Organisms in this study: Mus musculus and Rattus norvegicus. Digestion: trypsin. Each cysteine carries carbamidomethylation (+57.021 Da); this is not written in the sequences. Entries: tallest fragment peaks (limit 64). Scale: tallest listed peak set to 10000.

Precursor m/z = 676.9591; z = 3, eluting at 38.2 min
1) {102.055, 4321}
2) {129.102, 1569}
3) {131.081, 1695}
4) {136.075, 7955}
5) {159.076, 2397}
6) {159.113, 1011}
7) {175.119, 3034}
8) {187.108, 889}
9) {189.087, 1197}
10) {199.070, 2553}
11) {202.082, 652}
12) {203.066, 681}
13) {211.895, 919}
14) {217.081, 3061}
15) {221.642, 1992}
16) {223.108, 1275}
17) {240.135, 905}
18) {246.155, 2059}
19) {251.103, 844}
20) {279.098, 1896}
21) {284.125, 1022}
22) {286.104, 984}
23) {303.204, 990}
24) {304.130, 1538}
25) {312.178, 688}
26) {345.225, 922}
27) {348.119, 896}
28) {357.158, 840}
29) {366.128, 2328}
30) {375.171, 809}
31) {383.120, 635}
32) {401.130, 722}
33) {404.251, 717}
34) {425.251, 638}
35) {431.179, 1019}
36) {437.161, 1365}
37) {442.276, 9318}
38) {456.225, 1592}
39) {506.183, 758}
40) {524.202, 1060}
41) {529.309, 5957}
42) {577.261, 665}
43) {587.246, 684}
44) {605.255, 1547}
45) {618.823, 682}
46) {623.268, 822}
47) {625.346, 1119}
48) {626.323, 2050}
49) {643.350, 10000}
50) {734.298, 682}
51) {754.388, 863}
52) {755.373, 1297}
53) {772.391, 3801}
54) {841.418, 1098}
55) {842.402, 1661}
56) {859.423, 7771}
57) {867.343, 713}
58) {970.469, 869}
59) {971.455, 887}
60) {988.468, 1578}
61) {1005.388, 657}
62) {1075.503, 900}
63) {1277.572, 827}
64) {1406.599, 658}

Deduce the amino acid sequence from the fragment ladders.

Taking the precursor at m/z 676.9591 with its charge of 3+, we get a neutral mass of 2027.855 Da.

From a start of water plus a proton (19.018), the y ions read from the C-terminal end:
y1 175.119: +156.101 = R
y2 246.155: +71.036 = A
y3 345.225: +99.070 = V
y4 442.276: +97.051 = P
y5 529.309: +87.033 = S
y6 643.350: +114.041 = N
y7 772.391: +129.041 = E
y8 859.423: +87.032 = S
y9 988.468: +129.045 = E
y10 1075.503: +87.035 = S
y12 1277.572: +202.069 = a mass that would fit A + M, or D + S
y13 1406.599: +129.027 = E
End of the y ladder to MH+: 622.26 = a gap (residues unknown)

Beginning at a proton (1.007), read the b ions from the N-terminus:
b2 159.076: +158.069 = a mass that would fit A + S, or G + T
b4 437.161: +278.085 = a mass that would fit D + Y, or M + M(+15.99)
b5 524.202: +87.041 = S
b6 623.268: +99.066 = V
b8 867.343: +244.075 = a mass that would fit D + E, or M(+15.99) + P

Across the two ladders, b 867.343 to the complement of y 1277.572: 115.04 = D
Across the two ladders, b 867.343 to the complement of y 1075.503: 87.02 = S

What the steps support is <gap 158.069><gap 278.085>SVEDSSESENSPVAR; they leave the rest open.

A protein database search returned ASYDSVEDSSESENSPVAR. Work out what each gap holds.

AS weighs 158.069, for the gap of 158.069.
YD weighs 278.090, for the gap of 278.085.
Calculated mass 2027.856 Da; observed 2027.855 Da.

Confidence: 0.99
Marked peaks: 643.350 y6, 442.276 y4, 136.075 Imm-Y, 859.423 y8, 529.309 y5, 102.055 Imm-E, 772.391 y7, 217.081 internal SE, 175.119 y1, 199.070 internal SE-18, 159.076 b2, 366.128 internal SYD, 246.155 y2, 626.323 y6-17, 221.642 y4(2+), 279.098 internal YD, 131.081 a2, 842.402 y8-17, 988.468 y9, 605.255 b6-18, 304.130 b3-18, 437.161 b4, 755.373 y7-17, 223.108 internal SY-28, 189.087 internal SE-28, 625.346 y6-18, 841.418 y8-18, 524.202 b5, 431.179 internal DSVE, 159.113 internal SV-28, 345.225 y3, 1075.503 y10, 348.119 internal SYD-18, 187.108 internal SV, 970.469 y9-18, 754.388 y7-18, 251.103 internal SY, 1277.572 y12, 623.268 b6, 506.183 b5-18, 867.343 b8, 734.298 b7-18, 203.066 internal DS, 1406.599 y13, 202.082 internal NS, 425.251 y4-17